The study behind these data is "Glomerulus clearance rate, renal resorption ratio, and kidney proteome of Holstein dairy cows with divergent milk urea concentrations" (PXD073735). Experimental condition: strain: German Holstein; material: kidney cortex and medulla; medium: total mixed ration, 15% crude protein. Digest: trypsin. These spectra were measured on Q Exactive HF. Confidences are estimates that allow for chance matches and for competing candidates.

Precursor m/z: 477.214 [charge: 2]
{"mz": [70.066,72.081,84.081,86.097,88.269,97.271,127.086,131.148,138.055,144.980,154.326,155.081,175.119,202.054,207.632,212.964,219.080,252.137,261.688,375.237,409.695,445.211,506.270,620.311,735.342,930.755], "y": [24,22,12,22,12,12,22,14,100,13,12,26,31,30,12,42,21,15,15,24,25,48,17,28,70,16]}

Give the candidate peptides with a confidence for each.
* AM[Oxidation]DNMTVR | 0.99

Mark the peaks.
72.08 imm. V, 155.08 b2-CH4SO, 175.12 y1, 219.08 b2, 375.24 y3, 445.21 parent-CH4SO^2, 506.27 y4, 620.31 y5, 735.34 y6

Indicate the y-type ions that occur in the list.
y1, y3, y4, y5 and y6.

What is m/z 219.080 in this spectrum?
The annotation at m/z 219.080 is b2, which stands for the first 2 residues (AM), charge 1+.

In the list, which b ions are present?
b2.

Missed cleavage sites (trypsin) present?
Count: 0.